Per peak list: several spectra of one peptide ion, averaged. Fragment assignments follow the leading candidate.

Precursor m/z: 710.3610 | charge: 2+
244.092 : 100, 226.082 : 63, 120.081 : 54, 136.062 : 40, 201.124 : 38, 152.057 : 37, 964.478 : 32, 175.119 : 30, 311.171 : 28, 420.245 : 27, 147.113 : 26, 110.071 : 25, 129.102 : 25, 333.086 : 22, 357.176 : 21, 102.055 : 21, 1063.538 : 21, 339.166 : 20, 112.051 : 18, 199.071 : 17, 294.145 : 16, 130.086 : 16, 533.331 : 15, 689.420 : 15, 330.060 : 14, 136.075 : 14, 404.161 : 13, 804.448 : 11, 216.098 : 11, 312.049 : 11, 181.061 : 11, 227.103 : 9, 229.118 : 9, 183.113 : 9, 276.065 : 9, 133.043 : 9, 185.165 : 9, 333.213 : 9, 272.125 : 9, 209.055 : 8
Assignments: 102.055 = a1; 129.102 = y1-H2O; 130.086 = y1-NH3; 133.043 = C(cam) immonium; 147.113 = y1; 183.113 = internal-IS-H2O; 201.124 = internal-IS; 216.098 = a2; 226.082 = b2-H2O; 244.092 = b2; 272.125 = internal-DGV; 276.065 = internal-C[Carbamidomethyl]D; 333.086 = internal-C[Carbamidomethyl]DG; 333.213 = y3; 339.166 = b3-H2O; 357.176 = b3; 420.245 = y4; 533.331 = y5; 689.420 = y7; 804.448 = y8; 964.478 = y9; 1063.538 = y10
Best candidate: ENIVC[Carbamidomethyl]DGVISSVK
Match confidence: secure
Explained intensity: 59% | Bonds covered: 9 of 12 | Residues the ladder does not order: E1-N2, G7-V8, S11-V12

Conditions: In terms of species, the sample is from Escherichia coli. The fragmentation method was HCD.